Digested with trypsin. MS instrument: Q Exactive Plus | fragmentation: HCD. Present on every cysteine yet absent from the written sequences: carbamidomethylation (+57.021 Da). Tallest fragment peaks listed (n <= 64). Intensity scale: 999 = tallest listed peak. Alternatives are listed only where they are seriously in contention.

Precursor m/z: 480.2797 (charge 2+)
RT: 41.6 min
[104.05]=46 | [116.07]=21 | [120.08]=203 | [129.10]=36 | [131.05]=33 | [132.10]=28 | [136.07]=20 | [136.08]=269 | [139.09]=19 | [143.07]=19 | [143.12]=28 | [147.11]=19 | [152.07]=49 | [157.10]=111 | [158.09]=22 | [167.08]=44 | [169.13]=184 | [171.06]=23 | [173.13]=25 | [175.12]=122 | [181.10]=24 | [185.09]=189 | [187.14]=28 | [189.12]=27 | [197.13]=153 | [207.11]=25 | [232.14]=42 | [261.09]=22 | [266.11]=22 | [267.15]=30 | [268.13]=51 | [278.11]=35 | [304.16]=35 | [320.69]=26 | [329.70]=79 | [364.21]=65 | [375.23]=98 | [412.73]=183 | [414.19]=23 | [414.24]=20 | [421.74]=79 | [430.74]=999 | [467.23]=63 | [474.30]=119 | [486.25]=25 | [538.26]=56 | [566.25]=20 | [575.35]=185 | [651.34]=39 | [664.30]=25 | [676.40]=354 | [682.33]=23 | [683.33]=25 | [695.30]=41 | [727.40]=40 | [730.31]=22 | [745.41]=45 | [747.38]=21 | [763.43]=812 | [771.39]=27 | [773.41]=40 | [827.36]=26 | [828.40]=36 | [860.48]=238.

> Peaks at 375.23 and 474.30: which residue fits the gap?
The separation is 99.07, consistent with valine (V) at residue mass 99.07.

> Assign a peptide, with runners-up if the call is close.
1) VPSTTVSLR (confidence 99%)

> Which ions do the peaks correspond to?
157.10 int PS-CO
158.09 y1-NH3
167.08 int PS-H2O
169.13 a2
175.12 y1
185.09 int PS
197.13 b2
329.70 y6-H2O^2
375.23 y3
421.74 y8-H2O^2
430.74 y8^2
474.30 y4
486.25 b5
575.35 y5
676.40 y6
745.41 y7-H2O
763.43 y7
860.48 y8